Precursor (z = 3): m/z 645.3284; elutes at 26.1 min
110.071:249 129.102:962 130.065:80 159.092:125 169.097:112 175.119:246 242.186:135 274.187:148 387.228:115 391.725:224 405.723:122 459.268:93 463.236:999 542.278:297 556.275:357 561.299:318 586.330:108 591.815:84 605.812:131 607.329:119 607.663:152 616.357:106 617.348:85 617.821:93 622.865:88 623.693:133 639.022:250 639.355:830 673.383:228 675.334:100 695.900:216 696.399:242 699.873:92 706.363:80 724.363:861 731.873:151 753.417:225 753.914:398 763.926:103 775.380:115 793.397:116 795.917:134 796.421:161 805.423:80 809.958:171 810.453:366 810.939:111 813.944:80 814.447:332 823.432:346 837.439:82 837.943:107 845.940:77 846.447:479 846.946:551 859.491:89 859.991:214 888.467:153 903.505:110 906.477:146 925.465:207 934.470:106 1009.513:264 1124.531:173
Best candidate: ARIFQGHDWVYGTEVR [50%]; alternatively ARLFQGHDWVYGTEVR [50%]
I/L variants: identical fragment masses.
Fragment annotation for the leading candidate: imm. H = 110.071, imm. W = 159.092, y1 = 175.119, y2 = 274.187, b7²⁺ = 405.723, b8²⁺ = 463.236, b9²⁺ = 556.275, y5 = 561.299, b10²⁺ = 605.812, b5 = 616.357, b6 = 673.383, y6 = 724.363, y7-H2O = 805.423, y7 = 823.432, b8 = 925.465, y8 = 1009.513, y9 = 1124.531

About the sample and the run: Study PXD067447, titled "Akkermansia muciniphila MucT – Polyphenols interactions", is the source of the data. The sample was obtained from Akkermansia muciniphila ATCC BAA-835. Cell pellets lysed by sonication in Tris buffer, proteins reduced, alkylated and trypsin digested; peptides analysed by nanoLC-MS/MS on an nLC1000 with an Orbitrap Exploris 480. Sample details: strain: MucT (ATCC BAA-835); material: cells; medium: basal medium; treatment: vehicle control; time: 12 h. enzyme=trypsin. Setup: Orbitrap Exploris 480, HCD.